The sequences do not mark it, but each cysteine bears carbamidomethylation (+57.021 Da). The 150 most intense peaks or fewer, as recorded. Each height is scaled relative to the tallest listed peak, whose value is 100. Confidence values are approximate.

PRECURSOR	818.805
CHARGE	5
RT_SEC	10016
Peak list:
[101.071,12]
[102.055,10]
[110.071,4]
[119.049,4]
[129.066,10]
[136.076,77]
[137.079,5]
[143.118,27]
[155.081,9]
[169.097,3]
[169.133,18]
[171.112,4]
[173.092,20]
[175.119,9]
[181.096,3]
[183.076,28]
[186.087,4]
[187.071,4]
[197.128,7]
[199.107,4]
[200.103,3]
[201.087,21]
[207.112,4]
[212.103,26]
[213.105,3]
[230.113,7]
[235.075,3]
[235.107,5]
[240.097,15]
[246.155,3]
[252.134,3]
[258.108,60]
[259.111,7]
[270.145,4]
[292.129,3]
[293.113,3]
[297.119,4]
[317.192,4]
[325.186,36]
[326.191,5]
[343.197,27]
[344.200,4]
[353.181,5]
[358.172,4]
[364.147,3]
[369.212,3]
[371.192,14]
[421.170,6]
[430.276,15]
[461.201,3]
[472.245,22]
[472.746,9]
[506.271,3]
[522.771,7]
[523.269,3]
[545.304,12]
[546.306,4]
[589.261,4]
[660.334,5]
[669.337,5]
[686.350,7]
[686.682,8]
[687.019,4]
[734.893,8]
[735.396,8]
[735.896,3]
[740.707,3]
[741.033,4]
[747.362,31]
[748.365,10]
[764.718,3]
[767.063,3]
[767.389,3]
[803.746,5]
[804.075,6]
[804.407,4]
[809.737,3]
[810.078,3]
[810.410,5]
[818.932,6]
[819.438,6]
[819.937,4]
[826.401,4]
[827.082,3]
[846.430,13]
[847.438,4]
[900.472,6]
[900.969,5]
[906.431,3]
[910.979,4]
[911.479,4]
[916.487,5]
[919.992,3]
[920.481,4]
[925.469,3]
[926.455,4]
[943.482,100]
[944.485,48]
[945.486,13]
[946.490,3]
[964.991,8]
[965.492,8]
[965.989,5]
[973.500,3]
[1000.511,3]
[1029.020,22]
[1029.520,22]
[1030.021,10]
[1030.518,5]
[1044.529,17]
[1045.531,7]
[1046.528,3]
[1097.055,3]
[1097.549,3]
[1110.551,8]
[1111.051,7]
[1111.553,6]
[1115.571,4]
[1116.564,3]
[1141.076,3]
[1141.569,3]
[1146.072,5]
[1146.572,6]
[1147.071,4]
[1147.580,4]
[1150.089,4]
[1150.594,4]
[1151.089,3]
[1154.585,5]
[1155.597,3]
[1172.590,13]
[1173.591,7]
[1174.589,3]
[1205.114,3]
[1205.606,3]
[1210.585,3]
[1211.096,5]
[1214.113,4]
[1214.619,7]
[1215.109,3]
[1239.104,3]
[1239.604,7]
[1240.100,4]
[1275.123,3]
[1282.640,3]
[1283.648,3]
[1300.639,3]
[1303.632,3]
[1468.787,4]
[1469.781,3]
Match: EAGIPTAVHYPRPIHAQPAYEQYAEGAGATPVSDDLAAR [secure]
Modifications: none; Molecular formula: C181H273N51O58; Matched intensity: 71%; Taxon: Bordetella bronchiseptica; Precursor neutral mass: 4088.989 Da; Order not fixed by the main ion series: E1-A2, P5-Q17, P18-E21, Y23-E25, G26-A27
Identified fragments:
y9 943.482
Y immonium 136.076
b3 258.108
y9 isotope 944.485
y7 747.362
b2-H2O 183.076
a4 343.197
int(GI-CO) 143.118
y9^2 472.245
b2 201.087
a2 173.092
int(PV-CO) 169.133
y10 1044.529
b3-H2O 240.097
y4 430.276
b4 371.192
y9 2nd isotope 945.486
y12 1172.590
y8 846.430
y5 545.304
Q immonium 101.071
y7 isotope 748.365
a1 102.055
int(AG) 129.066
y1 175.119
y9^2 isotope 472.746
y12 isotope 1173.591
int(PV) 197.128
a3 230.113
y10^2 522.771
b3 isotope 259.111
y10 isotope 1045.531
b22^2 isotope 1214.619
int(YEQ) 421.170
b4-H2O 353.181
y12-H2O 1154.585
int(AY) 235.107
y6 660.334
Y immonium isotope 137.079
int(PTAVHY) 669.337
b22^3 2nd isotope 810.410
int(GAG) 186.087
int(EG) 187.071
int(PTA) 270.145
y11 1115.571
a4 isotope 344.200
int(PAYEQ) 589.261
y9-NH3 926.455
y8 isotope 847.438
int(GI) 171.112
b22^2 1214.113
b21^2 isotope 1150.594
int(AY-CO) 207.112
int(PT) 199.107
y5 isotope 546.306
H immonium 110.071
y3 317.192
b17-H2O^2 910.979
b17-H2O^2 isotope 911.479
b21^2 1150.089
b21^3 767.063
y10^2 isotope 523.269
b22^3 809.737
b22-H2O^2 isotope 1205.606
int(QY) 292.129
int(GIPT) 369.212
y12-H2O isotope 1155.597
int(PTAVH) 506.271
int(PAYE) 461.201
int(AYE) 364.147
y10 2nd isotope 1046.528
y9-H2O 925.469
y2 246.155
y14-H2O isotope 1283.648
y14 1300.639
y9 3rd isotope 946.490
b17^2 919.992
b21^2 2nd isotope 1151.089
b22-H2O^2 1205.114
y14-H2O 1282.640
int(PTA-H2O) 252.134
int(PT-H2O) 181.096
b21-H2O^2 isotope 1141.569
int(PA) 169.097
int(YE) 293.113
b22^3 isotope 810.078
int(AQ) 200.103
y36^5 767.389
y12 2nd isotope 1174.589
b21-H2O^2 1141.076

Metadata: Sample origin: Bordetella bronchiseptica. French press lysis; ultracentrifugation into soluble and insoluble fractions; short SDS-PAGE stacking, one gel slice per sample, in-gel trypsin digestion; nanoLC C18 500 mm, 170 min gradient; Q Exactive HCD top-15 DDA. The sample: material: cells; medium: Stainer-Scholte medium. Digested with trypsin. MS instrument: Q Exactive.